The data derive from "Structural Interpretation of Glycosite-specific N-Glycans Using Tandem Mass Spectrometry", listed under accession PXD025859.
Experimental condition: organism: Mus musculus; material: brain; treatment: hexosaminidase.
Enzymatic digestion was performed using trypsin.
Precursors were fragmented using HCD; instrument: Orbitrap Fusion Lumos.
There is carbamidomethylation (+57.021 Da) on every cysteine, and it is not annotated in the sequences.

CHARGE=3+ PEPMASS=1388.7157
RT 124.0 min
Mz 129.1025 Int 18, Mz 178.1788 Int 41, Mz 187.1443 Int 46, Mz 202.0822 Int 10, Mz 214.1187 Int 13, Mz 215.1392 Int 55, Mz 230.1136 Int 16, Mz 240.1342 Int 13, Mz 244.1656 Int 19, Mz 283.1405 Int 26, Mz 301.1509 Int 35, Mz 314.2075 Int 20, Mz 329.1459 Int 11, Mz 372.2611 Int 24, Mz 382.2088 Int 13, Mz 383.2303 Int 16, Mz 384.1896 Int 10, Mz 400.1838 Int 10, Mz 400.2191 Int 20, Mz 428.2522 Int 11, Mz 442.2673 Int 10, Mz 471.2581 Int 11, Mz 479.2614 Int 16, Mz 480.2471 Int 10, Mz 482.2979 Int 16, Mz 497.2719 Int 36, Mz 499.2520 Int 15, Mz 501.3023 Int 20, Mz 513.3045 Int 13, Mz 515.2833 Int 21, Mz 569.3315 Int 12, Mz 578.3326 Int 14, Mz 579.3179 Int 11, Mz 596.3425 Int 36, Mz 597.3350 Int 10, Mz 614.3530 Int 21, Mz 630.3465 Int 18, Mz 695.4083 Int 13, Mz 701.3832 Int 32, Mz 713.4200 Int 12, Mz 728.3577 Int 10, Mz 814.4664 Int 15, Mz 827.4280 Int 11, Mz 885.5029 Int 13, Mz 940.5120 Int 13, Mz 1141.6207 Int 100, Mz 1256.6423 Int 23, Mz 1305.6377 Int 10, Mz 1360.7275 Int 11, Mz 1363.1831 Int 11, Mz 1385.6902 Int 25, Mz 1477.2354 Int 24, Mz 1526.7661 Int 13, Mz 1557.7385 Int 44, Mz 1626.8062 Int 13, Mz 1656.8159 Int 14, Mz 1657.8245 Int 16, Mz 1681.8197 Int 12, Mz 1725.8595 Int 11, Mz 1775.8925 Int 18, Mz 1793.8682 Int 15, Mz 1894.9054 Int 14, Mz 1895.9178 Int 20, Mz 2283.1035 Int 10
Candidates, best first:
* TLKRPTVLEPIPM[Oxidation]EAASSASSTREGQSWQPGAVATLPQR (prob. 55%)
* none of these (prob. 45%)
Fragment ions:
a2+	187.14
b2+	215.14
internal AAS	230.11
internal TVL	314.21
y3+	400.22
y8++	428.25
b4-NH3+	482.30
y4+	513.30
y11++	569.33
y5-H2O+	596.34
y5-NH3+	597.34
y5+	614.35
b30++	1626.81
b32-H2O++	1681.82
y33-NH3++	1725.86
b34++	1775.89